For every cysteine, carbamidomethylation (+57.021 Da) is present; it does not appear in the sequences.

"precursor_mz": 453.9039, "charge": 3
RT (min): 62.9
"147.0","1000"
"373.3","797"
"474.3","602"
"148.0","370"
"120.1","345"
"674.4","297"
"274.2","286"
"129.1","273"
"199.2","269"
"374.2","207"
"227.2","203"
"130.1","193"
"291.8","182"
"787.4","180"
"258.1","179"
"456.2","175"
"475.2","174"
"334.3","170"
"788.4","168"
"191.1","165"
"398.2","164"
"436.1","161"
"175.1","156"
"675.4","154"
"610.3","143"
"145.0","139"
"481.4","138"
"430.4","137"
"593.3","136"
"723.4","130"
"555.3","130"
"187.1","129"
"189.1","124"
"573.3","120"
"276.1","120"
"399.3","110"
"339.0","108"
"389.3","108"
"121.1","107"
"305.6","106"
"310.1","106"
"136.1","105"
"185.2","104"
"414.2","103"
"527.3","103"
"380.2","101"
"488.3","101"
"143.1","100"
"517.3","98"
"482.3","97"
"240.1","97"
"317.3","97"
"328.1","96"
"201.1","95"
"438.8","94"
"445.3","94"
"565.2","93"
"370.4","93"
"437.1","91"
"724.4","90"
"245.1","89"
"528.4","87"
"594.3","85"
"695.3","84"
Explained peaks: 147.0 [y1 +K], 276.1 [y2 +E], 373.3 [y3 +P], 474.3 [y4 +T], 573.3 [y5 +V], 398.2 [b3 +M[+15.9949]LH], 674.4 [b5 +FE], 787.4 [b6 +L], 456.2 [y4-H2O], 380.2 [b3-H2O], 527.3 [b4-H2O], 374.2 [y3 isotope], 475.2 [y4 isotope], 675.4 [b5 isotope]
First choice: M[+15.9949]LHFELVTPEK (probable)
Mods: oxidation on M1
Elemental formula: C62H98N14O18S
Calculated mass: 1358.6904 Da
Error: -0.4 ppm
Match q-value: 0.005
Measured neutral mass: 1358.690 Da
Order taken from the database: M1-H3, F4-E5

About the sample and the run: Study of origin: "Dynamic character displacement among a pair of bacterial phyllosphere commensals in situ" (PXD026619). Species listed for the study: Rhizobium sp. Leaf68 and Sphingomonas sp. Leaf257. enzyme=trypsin. The mass spectrometer used was Orbitrap Fusion, with HCD as the fragmentation method. The fragment scans are low resolution (about ±0.5 m/z).